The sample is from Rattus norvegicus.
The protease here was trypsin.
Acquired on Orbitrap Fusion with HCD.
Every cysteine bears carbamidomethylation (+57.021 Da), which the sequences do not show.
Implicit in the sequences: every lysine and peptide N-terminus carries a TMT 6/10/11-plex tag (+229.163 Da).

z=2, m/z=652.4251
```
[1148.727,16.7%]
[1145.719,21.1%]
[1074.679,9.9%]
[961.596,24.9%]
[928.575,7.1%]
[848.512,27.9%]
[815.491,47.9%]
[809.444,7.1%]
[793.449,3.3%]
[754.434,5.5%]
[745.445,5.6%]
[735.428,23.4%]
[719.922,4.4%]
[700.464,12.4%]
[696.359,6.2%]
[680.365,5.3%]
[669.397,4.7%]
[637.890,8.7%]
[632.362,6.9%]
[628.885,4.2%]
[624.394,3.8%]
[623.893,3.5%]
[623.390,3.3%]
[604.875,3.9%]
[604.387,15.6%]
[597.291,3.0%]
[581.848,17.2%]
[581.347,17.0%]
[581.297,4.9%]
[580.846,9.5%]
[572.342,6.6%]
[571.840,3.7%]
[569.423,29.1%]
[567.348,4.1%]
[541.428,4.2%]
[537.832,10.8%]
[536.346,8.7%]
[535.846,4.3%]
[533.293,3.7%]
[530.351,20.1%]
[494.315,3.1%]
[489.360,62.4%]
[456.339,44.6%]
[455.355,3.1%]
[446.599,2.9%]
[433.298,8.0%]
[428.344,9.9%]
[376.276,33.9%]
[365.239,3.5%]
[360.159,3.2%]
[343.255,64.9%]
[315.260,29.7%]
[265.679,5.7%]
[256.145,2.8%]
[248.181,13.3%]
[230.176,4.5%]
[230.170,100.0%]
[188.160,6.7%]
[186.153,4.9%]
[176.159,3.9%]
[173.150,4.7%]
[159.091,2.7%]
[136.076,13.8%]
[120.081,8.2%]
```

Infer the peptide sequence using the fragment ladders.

Precursor (2+) at m/z 652.4251: neutral mass 1302.836 Da.

In the y series, reading runs from the C-terminus and begins at water plus a proton (19.018):
y1 376.276: +357.258 = K(+229.16)
y2 489.360: +113.084 = L/I
y3 604.387: +115.027 = D
y4 735.428: +131.041 = M
y5 848.512: +113.084 = L/I
y6 961.596: +113.084 = L/I
Remainder from the last y ion to MH+: 342.25 = L/I with the terminal +229.16

We read the b series from the N-terminus, starting from a proton (1.007):
b1 343.255: +342.248 = L/I with the terminal +229.16
b2 456.339: +113.084 = L/I
b3 569.423: +113.084 = L/I
b4 700.464: +131.041 = M
b5 815.491: +115.027 = D
b6 928.575: +113.084 = L/I
Step from the last b ion to MH+ less water: 357.26 = K(+229.16)

Record: peptide LILMDLK, matched; mass 1302.835 Da, calculated. The ladders do not distinguish L from I.

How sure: 99%
Marked peaks:
376.276: y1
489.360: y2
604.387: y3
735.428: y4
848.512: y5
961.596: y6
343.255: b1
456.339: b2
569.423: b3
700.464: b4
815.491: b5
928.575: b6
315.260: a1
428.344: a2
541.428: a3
360.159: int. LMD
230.170: tag ion
Another precursor seems to contribute: M(+15.99)YGVLPWNAFPGK (3+), giving y2 433.298, y3 530.351, b3 597.291, b4 696.359, b5 809.444